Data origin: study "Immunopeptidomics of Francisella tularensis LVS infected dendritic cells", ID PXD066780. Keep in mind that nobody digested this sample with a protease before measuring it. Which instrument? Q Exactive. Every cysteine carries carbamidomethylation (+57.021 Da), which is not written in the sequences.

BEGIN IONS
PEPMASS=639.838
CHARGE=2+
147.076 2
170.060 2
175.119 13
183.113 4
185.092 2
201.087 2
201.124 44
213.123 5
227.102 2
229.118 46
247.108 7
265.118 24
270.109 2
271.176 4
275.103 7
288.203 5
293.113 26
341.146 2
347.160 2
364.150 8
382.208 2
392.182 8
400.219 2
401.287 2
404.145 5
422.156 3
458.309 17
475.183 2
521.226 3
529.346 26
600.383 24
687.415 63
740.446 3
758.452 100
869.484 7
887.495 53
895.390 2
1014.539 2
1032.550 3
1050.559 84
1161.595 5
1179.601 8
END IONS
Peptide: VEYEASAAGLIR [99%]
Formula: C56H91N15O19; Calculated monoisotopic mass: 1277.6616 Da; Intensity explained: 94%; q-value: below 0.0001; Protein's organism: Mus musculus
Annotated peaks: [(758.452, "y8"), (1050.559, "y10"), (687.415, "y7"), (887.495, "y9"), (229.118, "b2"), (201.124, "a2"), (293.113, "int(EY)"), (529.346, "y5"), (600.383, "y6"), (265.118, "int(EY-CO)"), (458.309, "y4"), (175.119, "y1"), (1179.601, "y11"), (364.150, "int(YEA)"), (392.182, "b3"), (869.484, "y9-H2O"), (275.103, "int(EY-H2O)"), (404.145, "int(EYE-H2O)"), (288.203, "y2"), (1161.595, "y11-H2O"), (271.176, "y2-NH3"), (740.446, "y8-H2O"), (422.156, "int(EYE)"), (1032.550, "y10-H2O"), (521.226, "b4"), (201.087, "int(EA)"), (401.287, "y3")]